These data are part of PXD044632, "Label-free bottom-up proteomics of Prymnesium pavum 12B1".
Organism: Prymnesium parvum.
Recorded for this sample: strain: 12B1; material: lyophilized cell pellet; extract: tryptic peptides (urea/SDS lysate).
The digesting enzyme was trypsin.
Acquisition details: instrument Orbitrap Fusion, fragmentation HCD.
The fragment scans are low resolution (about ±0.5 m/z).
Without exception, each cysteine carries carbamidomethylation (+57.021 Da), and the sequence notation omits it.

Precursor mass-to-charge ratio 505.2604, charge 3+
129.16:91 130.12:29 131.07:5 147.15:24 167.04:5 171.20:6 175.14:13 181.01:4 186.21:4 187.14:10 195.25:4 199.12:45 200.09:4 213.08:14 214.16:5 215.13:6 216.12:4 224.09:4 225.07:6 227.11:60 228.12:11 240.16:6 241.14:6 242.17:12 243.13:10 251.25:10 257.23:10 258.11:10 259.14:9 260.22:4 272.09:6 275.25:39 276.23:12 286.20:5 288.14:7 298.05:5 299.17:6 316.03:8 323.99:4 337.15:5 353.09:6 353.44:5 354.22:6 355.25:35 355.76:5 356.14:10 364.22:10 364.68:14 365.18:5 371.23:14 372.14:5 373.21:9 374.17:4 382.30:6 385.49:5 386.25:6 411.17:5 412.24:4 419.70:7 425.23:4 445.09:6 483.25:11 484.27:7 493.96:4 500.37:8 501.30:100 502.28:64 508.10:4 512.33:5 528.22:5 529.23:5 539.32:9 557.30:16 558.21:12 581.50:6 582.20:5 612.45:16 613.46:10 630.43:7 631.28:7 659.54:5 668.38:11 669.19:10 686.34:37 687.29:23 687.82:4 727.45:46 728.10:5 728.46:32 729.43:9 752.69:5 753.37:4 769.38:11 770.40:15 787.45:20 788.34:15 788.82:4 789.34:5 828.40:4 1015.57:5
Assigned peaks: y1 +K 147.15; y2 +K 275.25; y4 +PE 501.30; y5 +E 630.43; y6 +P 727.45; y6++ 364.68; y7 +T 828.40; b2 +KL 242.17; b3 +E 371.23; b4 +E 500.37; b5 +G 557.30; b6 +E 686.34; b7 +T 787.45; y1-H2O 129.16; y2-H2O 257.23; y3-H2O 386.25; y6-H2O++ 355.25; b5-H2O 539.32; b6-H2O 668.38; b7-H2O 769.38; b7-NH3 770.40; b4-NH3 or y4-H2O 483.25; b3 isotope 372.14
Match: KLEEGETPEPEKK, 0.99
Mods: none; Molecular formula: C65H108N16O25; Theoretical neutral mass: 1512.7672 Da; Intensity explained: 43%; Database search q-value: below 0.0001; Protein: 40S ribosomal protein S8 (AB1Y20_020373, A0AB34JWR5); Neutral mass: 1512.759 Da; Order taken from the database: K1-L2, P10-E11